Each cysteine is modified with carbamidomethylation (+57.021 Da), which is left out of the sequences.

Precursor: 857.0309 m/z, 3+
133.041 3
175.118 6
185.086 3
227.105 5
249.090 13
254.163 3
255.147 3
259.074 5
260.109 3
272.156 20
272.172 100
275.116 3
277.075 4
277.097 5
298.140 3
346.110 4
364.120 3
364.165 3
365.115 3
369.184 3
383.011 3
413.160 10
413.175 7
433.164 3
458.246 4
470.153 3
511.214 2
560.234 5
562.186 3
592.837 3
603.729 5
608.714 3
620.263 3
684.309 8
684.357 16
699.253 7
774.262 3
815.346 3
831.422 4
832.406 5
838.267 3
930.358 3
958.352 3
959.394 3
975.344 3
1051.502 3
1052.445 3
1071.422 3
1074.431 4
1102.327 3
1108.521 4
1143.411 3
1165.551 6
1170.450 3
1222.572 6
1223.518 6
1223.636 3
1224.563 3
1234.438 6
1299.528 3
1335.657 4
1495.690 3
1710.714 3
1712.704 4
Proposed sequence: M(+15.99)ESCNAEHVCIGGGGYFPEADPR 99%
Modifications: oxidation on M1; Elemental formula: C106H157N31O38S3; Cleavages seen: 15 of 22
Peak annotations: y(1) at 175.12, y(2) at 272.17, y(4) at 458.25, y(6) at 684.36, y(7) at 831.42, y(9) at 1051.50, y(10) at 1108.52, y(11) at 1165.55, y(12) at 1222.57, y(13) at 1335.66, y(14) at 1495.69, b(2) at 277.10, b(3) at 364.12, b(7) at 838.27, b(8) at 975.34, b(9) at 1074.43, b(10) at 1234.44, y(2)-H2O at 254.16, y(2)-NH3 at 255.15, y(3)-H2O at 369.18, b(2)-H2O at 259.07, b(3)-H2O at 346.11, b(8)-NH3 at 958.35, b(10)-CH4SO at 1170.45, b(10)-H2O++ at 608.71, a(2) at 249.09, PE internal at 227.11, VC internal at 260.11, PEA internal at 298.14, PEAD internal at 413.18, SCNA internal at 433.16

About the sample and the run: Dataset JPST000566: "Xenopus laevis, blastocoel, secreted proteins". Species: Xenopus laevis. The protease here was trypsin.